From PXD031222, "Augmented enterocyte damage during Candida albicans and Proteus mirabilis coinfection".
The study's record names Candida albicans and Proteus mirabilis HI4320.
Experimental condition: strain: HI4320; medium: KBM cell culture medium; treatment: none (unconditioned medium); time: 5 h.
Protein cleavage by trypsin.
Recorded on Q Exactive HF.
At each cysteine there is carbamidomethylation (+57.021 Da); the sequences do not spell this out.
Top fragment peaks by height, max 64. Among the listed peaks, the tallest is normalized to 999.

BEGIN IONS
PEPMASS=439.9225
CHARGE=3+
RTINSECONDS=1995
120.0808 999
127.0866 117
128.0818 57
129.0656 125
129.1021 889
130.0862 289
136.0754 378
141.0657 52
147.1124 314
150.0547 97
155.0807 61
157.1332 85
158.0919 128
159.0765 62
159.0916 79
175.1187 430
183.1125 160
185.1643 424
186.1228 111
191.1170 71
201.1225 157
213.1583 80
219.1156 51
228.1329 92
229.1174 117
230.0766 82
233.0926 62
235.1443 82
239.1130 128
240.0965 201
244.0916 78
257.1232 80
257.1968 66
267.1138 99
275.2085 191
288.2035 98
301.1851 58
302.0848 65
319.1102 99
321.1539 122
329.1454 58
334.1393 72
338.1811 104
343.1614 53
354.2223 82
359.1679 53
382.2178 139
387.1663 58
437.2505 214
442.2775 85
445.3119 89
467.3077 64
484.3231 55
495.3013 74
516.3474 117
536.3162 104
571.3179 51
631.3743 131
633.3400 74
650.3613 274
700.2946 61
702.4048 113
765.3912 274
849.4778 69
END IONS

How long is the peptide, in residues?
12 residues long.

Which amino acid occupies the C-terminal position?
K, that is, lysine.

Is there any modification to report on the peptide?
The answer is no.

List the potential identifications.
* LVQQFADAGIKK, 0.99

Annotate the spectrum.
* 120.08 = imm(F)
* 129.10 = y1-H2O
* 130.09 = y1-NH3
* 147.11 = y1
* 185.16 = a2
* 213.16 = b2
* 244.09 = int(DAG)
* 257.20 = y2-H2O
* 275.21 = y2
* 334.14 = int(FAD)
* 445.31 = y4
* 516.35 = y5
* 631.37 = y6
* 702.40 = y7
* 849.48 = y8

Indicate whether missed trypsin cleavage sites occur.
Cleavage was missed after K11, for a total of 1.

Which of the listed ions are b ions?
b2.

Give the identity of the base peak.
The annotation at m/z 120.0808 is imm(F), which stands for the immonium ion of phenylalanine.

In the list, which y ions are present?
y1, y2, y4, y5, y6, y7 and y8.